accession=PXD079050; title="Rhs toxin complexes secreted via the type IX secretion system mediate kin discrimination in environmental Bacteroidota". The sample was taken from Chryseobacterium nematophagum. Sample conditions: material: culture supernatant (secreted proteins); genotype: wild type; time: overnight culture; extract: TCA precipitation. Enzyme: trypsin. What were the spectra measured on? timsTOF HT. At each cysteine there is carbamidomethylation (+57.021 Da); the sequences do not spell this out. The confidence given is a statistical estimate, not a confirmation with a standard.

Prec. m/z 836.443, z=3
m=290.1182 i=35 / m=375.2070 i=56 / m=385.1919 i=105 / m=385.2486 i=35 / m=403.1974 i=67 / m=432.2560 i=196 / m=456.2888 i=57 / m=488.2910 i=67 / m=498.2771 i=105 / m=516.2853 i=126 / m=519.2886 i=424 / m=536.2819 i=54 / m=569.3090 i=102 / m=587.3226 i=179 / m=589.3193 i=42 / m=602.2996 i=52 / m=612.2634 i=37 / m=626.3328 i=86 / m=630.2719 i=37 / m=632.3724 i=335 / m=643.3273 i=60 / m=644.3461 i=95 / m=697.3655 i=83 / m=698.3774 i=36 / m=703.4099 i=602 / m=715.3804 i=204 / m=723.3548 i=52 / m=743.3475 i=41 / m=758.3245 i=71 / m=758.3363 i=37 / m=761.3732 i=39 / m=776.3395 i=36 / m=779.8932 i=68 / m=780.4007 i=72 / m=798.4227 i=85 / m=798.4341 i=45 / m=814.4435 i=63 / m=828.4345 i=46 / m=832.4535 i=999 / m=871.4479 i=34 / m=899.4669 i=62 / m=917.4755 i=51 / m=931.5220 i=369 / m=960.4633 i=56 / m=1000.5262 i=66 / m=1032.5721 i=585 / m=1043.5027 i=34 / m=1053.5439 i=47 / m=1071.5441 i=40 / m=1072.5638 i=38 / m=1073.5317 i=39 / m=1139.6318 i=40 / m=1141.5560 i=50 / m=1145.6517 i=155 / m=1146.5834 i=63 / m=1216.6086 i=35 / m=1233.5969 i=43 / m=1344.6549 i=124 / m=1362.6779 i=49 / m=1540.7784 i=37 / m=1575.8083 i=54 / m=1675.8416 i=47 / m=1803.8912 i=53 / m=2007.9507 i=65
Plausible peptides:
- MASILAGATTTAGSEITVEALSSVAR - near certain
Molecular formula: C105H183N29O39S | Calculated mass: 2506.2949 Da | Explained intensity: 76% | Cleavages seen: 16 of 25 | From protein: T9SS C-terminal target domain-containing protein (D1632_11050, A0A3M7LD22) | Observed mass: 2506.307 Da | Residues whose order the peaks leave open: M1-S3, T11-G13, S14-E15, S23-R26
Annotation:
m=290.1182 i=35 [b3] / m=375.2070 i=56 [a4] / m=385.1919 i=105 [b4-H2O] / m=385.2486 i=35 [none] / m=403.1974 i=67 [b4] / m=432.2560 i=196 [y4] / m=456.2888 i=57 [none] / m=488.2910 i=67 [a5] / m=498.2771 i=105 [b5-H2O] / m=516.2853 i=126 [b5] / m=519.2886 i=424 [y5] / m=536.2819 i=54 [none] / m=569.3090 i=102 [b6-H2O] / m=587.3226 i=179 [b6] / m=589.3193 i=42 [none] / m=602.2996 i=52 [none] / m=612.2634 i=37 [none] / m=626.3328 i=86 [b7-H2O] / m=630.2719 i=37 [none] / m=632.3724 i=335 [y6] / m=643.3273 i=60 [none] / m=644.3461 i=95 [b7] / m=697.3655 i=83 [b8-H2O] / m=698.3774 i=36 [none] / m=703.4099 i=602 [y7] / m=715.3804 i=204 [b8] / m=723.3548 i=52 [none] / m=743.3475 i=41 [none] / m=758.3245 i=71 [none] / m=758.3363 i=37 [none] / m=761.3732 i=39 [none] / m=776.3395 i=36 [none] / m=779.8932 i=68 [none] / m=780.4007 i=72 [none] / m=798.4227 i=85 [b9-H2O] / m=798.4341 i=45 [none] / m=814.4435 i=63 [y8-H2O] / m=828.4345 i=46 [none] / m=832.4535 i=999 [y8] / m=871.4479 i=34 [none] / m=899.4669 i=62 [b10-H2O] / m=917.4755 i=51 [b10] / m=931.5220 i=369 [y9] / m=960.4633 i=56 [none] / m=1000.5262 i=66 [none] / m=1032.5721 i=585 [y10] / m=1043.5027 i=34 [none] / m=1053.5439 i=47 [none] / m=1071.5441 i=40 [b12-H2O] / m=1072.5638 i=38 [none] / m=1073.5317 i=39 [none] / m=1139.6318 i=40 [none] / m=1141.5560 i=50 [none] / m=1145.6517 i=155 [y11] / m=1146.5834 i=63 [b13] / m=1216.6086 i=35 [none] / m=1233.5969 i=43 [none] / m=1344.6549 i=124 [b15-H2O] / m=1362.6779 i=49 [none] / m=1540.7784 i=37 [none] / m=1575.8083 i=54 [none] / m=1675.8416 i=47 [none] / m=1803.8912 i=53 [none] / m=2007.9507 i=65 [none]